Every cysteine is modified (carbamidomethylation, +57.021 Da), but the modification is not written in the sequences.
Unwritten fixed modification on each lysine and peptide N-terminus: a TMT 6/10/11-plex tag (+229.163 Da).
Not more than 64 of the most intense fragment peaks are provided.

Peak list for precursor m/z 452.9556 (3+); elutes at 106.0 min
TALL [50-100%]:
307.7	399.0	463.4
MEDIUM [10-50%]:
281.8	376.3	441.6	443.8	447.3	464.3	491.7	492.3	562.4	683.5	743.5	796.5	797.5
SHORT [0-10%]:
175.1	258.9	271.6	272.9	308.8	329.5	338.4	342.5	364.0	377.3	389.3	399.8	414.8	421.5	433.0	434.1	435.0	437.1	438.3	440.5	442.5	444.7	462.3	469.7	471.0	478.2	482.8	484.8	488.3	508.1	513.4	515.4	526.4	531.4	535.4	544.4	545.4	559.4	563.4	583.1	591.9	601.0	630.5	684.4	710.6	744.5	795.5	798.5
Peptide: RLDLAAVTLR [0.99]
Modified residues: only the fixed ones; Matched intensity: 16%; Bond coverage: 6 of 9; Precursor neutral mass: 1355.845 Da; Stretches of unproven order: R1-D3, T8-L9
Marked peaks: 175.1 y1, 307.7 b3^2, 389.3 y3, 447.3 prec-H2O^3, 488.3 y4, 559.4 y5, 630.5 y6, 743.5 y7, 744.5 y7 iso1

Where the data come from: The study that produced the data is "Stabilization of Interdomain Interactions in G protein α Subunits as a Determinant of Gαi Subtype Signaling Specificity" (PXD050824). In terms of species, the sample is from Homo sapiens. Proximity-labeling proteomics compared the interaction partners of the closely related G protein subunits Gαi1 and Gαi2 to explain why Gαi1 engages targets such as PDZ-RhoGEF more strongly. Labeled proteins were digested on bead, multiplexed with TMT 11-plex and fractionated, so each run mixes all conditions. Peptides were produced with trypsin as the protease. Mass spectrometer: Orbitrap Fusion. Fragmentation method: CID. Fragments were measured at unit resolution, so match them within 0.5 m/z.